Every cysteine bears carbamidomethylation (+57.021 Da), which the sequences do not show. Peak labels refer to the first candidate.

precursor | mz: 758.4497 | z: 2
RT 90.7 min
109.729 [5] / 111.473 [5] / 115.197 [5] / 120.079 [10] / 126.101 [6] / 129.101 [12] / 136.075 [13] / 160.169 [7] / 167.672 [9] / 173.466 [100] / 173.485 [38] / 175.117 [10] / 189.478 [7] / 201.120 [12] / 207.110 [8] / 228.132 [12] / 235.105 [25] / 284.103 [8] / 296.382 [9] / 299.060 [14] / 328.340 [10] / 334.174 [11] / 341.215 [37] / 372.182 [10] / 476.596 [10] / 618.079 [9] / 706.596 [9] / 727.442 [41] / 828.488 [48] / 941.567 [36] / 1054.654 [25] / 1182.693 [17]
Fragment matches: {"immonium Y": 136.075, "y1": 175.117, "a2": 207.110, "b2": 235.105, "b3": 334.174, "int(VQL)": 341.215, "y7": 727.442, "y8": 828.488, "y9": 941.567, "y10": 1054.654}
Peptide: YAVQLLTPASLLAR
Confidence: secure, 99%
Modifications: none
Chemical formula: C70H118N18O19
Monoisotopic mass: 1514.8821 Da
Bonds covered: 7 of 13
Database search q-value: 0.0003
Source protein: RuvB-like helicase (ROHU_013238, A0A498L6Q9)
Residues: 405-418
Organism: Labeo rohita
Neutral mass: 1514.885 Da
Residues the ladder does not order: Y1-A2, P8-A13

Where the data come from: Material from Labeo rohita was analysed. Proteomic comparison of intestine tissue of Labeo rohita (rohu) infected with Aeromonas hydrophila versus PBS-injected controls, sampled 48 hours after challenge. Label-free discovery proteomics on four pooled samples per group, with targeted SRM validation. Experimental condition: material: intestine tissue; treatment: vehicle (PBS injection); time: 48 hours post infection. The peptides result from digestion with trypsin. Note that the data were acquired on Orbitrap Fusion with HCD fragmentation.